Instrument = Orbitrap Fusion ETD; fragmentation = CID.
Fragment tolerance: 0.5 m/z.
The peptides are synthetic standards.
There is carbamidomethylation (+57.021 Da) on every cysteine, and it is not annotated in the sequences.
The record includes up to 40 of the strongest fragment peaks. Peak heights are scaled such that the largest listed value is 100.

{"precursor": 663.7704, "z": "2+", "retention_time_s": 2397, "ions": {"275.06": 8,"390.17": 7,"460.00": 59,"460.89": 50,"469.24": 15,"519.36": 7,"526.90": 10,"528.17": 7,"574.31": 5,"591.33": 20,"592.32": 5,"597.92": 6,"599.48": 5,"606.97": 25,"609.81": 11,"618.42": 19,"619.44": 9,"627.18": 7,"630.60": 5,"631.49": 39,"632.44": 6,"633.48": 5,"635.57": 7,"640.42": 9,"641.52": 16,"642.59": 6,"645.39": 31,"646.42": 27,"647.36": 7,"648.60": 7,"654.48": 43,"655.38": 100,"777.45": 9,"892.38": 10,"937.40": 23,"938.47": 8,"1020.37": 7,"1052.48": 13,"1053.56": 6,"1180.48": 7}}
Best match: NCDCSVRQCK (firm, 99%)
Elemental formula: C48H83N19O19S3
Theoretical neutral mass: 1325.5275 Da
Precursor error: -0.9 ppm
Cleavages seen: 8 of 9
Measured neutral mass: 1325.526 Da
Stretches of unproven order: S5-V6
Peaks accounted for:
275.06	b2
390.17	b3
469.24	y7(2+)
526.90	y8(2+)
574.31	y4-NH3
591.33	y4
592.32	y4 iso1
597.92	y9-H2O(2+)
606.97	y9(2+)
654.48	prec-H2O(2+)
777.45	y6
892.38	b7
937.40	y7
938.47	y7 iso1
1020.37	b8
1052.48	y8
1053.56	y8 iso1
1180.48	b9